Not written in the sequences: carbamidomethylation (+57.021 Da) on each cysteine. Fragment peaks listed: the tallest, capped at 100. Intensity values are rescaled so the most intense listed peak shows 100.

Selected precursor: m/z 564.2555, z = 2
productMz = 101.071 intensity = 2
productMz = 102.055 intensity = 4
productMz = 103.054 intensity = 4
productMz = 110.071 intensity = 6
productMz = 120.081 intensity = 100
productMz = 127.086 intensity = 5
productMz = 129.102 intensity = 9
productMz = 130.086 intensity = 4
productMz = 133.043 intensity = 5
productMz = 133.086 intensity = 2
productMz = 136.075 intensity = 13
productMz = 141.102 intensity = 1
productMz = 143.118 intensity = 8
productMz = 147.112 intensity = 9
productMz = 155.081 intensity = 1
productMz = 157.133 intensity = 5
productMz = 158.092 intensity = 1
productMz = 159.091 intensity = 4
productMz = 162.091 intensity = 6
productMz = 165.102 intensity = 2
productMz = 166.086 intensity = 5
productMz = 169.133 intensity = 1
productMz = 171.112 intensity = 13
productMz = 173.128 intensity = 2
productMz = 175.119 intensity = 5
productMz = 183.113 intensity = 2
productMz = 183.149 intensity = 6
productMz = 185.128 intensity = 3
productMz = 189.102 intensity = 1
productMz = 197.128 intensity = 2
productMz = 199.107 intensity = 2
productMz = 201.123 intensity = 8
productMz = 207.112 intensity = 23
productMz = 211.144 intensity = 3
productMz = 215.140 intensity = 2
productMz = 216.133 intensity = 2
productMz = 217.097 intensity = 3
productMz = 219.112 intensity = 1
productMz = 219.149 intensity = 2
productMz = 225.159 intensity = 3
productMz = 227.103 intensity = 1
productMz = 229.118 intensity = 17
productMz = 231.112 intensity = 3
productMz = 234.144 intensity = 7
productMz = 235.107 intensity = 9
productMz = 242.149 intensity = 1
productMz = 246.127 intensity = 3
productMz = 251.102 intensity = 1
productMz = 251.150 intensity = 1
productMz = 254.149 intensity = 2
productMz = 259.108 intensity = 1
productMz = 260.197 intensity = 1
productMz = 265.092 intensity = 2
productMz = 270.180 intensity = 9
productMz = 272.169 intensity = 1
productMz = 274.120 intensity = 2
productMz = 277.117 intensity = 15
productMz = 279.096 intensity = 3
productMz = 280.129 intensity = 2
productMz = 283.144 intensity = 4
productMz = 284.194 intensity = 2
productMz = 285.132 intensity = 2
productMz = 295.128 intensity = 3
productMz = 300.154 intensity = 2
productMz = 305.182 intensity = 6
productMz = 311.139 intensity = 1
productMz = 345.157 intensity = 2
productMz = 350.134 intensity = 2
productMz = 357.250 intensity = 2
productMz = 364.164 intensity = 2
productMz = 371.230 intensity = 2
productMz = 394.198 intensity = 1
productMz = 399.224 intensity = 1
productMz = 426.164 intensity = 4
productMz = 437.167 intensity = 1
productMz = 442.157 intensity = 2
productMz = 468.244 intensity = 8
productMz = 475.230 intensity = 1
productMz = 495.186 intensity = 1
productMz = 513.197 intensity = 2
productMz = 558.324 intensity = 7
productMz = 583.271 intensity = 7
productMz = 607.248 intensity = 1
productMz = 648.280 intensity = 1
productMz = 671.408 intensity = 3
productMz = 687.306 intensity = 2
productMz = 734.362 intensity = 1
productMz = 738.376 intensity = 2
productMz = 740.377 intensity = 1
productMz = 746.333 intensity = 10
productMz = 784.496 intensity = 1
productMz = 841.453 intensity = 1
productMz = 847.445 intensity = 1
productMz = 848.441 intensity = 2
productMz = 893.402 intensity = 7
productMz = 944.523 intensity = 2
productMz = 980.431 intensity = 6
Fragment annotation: 147.11: y1, 234.14: y2, 305.18: y3, 468.24: y4, 583.27: y5, 746.33: y6, 893.40: y7, 980.43: y8, 235.11: b2, 129.10: y1-H2O, 130.09: y1-NH3, 216.13: y2-H2O, 217.10: b2-H2O, 364.16: b3-H2O, 207.11: a2, 251.10: int. YD-CO, 279.10: int. YD, 283.14: int. FY-CO, 311.14: int. FY, 350.13: int. DYA, 426.16: int. FYD, 437.17: int. DYAS, 442.16: int. YDY, 513.20: int. SFYD, 120.08: Imm-F, 136.08: Imm-Y
Best hit: FSFYDYASK (99%)
Formula: C55H70N10O16 | Source protein: BRISC complex subunit Abraxas 2 (ABRAXAS2, Q15018) | Protein positions: 66-74 | Taxon: Homo sapiens | Neutral mass: 1126.496 Da | Residues whose order the peaks leave open: none

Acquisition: The sample under study is from Homo sapiens. Recorded for this sample: run type: fraction series; strain: HCCLM3; material: cells; health: hepatocellular carcinoma; method: Q Exactive, data-dependent LC-MS/MS. How were the ions fragmented? By HCD.